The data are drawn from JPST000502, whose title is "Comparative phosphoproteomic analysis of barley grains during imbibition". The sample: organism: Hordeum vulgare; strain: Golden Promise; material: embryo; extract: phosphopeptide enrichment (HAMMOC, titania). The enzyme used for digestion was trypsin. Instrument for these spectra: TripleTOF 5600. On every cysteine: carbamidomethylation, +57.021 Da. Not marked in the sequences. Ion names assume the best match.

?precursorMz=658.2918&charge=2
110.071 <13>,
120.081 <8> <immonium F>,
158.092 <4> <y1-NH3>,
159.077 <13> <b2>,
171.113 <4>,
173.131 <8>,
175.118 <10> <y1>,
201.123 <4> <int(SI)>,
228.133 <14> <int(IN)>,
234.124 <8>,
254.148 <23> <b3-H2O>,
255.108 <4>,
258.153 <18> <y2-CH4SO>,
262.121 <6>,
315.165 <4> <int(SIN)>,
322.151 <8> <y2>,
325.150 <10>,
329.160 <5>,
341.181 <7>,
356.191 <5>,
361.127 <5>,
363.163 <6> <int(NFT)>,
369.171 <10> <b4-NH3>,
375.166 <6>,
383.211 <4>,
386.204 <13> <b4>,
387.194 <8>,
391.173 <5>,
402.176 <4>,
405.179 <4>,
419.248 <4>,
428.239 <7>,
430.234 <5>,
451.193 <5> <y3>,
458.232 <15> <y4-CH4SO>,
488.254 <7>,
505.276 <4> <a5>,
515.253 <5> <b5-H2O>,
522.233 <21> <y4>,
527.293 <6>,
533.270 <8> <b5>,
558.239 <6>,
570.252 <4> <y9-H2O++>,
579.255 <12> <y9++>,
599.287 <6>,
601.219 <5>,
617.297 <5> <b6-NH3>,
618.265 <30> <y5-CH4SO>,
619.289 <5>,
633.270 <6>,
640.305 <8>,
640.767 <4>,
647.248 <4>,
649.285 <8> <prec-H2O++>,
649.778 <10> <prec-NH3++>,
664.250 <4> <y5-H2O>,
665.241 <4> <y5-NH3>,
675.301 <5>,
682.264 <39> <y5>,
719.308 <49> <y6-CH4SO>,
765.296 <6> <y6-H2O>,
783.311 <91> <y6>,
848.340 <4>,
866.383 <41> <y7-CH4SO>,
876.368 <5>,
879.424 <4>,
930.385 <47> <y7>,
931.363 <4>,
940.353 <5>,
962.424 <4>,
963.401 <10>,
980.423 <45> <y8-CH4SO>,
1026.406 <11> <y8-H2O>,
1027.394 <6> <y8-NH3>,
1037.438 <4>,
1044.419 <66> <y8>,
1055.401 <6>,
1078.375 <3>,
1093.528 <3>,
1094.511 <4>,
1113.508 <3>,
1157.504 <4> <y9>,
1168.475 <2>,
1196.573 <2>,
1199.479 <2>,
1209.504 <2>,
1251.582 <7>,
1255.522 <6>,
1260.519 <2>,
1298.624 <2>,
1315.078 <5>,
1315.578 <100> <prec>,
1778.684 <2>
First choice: ASINFTCAEM[Oxidation]R (65%); ASLNFTCAEM[Oxidation]R (35%)
Measured neutral mass: 1314.569 Da